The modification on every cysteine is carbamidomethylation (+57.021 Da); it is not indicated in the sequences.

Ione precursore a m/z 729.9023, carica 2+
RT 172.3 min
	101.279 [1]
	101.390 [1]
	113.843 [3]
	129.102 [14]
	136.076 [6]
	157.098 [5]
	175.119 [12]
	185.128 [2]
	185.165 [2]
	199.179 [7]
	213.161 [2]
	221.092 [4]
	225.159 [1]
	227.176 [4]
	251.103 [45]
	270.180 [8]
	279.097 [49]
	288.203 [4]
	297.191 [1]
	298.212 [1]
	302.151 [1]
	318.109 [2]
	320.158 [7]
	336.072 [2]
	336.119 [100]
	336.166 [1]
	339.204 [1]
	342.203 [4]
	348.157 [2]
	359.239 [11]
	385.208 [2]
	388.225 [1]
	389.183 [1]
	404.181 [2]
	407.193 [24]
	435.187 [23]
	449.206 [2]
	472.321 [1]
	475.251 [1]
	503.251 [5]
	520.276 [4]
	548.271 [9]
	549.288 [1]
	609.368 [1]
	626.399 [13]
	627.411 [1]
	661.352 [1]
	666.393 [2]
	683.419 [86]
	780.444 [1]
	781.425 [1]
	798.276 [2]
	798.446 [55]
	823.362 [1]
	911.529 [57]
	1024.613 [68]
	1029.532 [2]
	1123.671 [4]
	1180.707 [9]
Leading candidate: DYGVLLDGPGIALR
Probability: 99%
Mods: none | Monoisotopic mass: 1457.7878 Da | Error: +1.5 ppm | Share of listed intensity explained: 94% | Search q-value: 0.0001 | Taxon: Taeniopygia guttata
Explained peaks: 336.119 [b3+]; 683.419 [y7+]; 1024.613 [y10+]; 911.529 [y9+]; 798.446 [y8+]; 279.097 [b2+]; 251.103 [a2+]; 407.193 [a4+]; 435.187 [b4+]; 129.102 [int. GV-CO]; 626.399 [y6+]; 175.119 [y1+]; 359.239 [y3+]; 548.271 [b5+]; 1180.707 [y12+]; 270.180 [int. GVL]; 199.179 [int. LL-CO]; 320.158 [int. YGV]; 136.076 [imm(Y)]; 157.098 [int. GV]; 520.276 [a5+]; 342.203 [int. LLD]; 227.176 [int. LL]; 288.203 [y2+]; 221.092 [int. YG]; 666.393 [y7-NH3+]; 213.161 [int. VL]; 185.165 [int. VL-CO]; 318.109 [b3-H2O+]; 185.128 [int. IA]; 472.321 [y4+]; 661.352 [b6+]; 298.212 [int. IAL]; 339.204 [int. PGIA]; 609.368 [y6-NH3+]; 781.425 [y8-NH3+]

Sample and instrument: Organism: Taeniopygia guttata. Digested with trypsin. Mass spectrometer: Q Exactive. Fragmentation method: HCD.